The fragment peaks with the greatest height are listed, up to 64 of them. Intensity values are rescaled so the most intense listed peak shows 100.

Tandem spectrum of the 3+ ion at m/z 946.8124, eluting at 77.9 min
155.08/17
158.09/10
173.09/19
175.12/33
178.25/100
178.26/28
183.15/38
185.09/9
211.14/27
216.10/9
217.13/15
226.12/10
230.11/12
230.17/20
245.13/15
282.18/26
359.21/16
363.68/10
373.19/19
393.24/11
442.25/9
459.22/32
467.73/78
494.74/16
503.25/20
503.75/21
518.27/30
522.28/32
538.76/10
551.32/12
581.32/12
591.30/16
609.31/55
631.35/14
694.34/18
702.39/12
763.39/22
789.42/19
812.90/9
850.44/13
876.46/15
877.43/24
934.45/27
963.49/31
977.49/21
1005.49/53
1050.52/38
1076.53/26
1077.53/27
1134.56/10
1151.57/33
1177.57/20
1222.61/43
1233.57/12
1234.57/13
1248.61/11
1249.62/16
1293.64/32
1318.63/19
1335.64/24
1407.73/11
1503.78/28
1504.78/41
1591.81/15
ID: [TMT6plex]-YESPGNGAATASPIAATSSSSALGANTR (prob. 50%); [TMT6plex]-YESPGNGAATASPIAATSSSSAIGANTR (prob. 50%)
Mass alone cannot separate the I and L versions.
Observed mass: 2837.415 Da
Annotation (first sequence):
  155.08 int(PG)
  158.09 y1-NH3
  173.09 int(AT)
  175.12 y1
  183.15 int(PI-CO)
  185.09 int(SP)
  211.14 int(PI)
  216.10 int(NT)
  230.17 tag ion
  282.18 int(PIA)
  373.19 y3-NH3
  393.24 b1
  518.27 y5
  522.28 b2
  581.32 a3
  591.30 b3-H2O
  609.31 b3
  631.35 y6
  702.39 y7
  763.39 b5
  789.42 y8
  876.46 y9
  877.43 b6
  934.45 b7
  963.49 y10
  977.49 a8
  1005.49 b8
  1050.52 y11
  1076.53 b9
  1077.53 b9 iso1
  1151.57 y12
  1177.57 b10
  1222.61 y13
  1248.61 b11
  1293.64 y14
  1318.63 b12-NH3
  1335.64 b12
  1503.78 y16
  1504.78 y16 iso1

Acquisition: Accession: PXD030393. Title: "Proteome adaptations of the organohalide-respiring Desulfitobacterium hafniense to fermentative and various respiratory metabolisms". This sample is of Desulfitobacterium hafniense DCB-2 origin. The peptides result from digestion with trypsin. Spectra were recorded on Orbitrap Fusion Lumos using HCD fragmentation.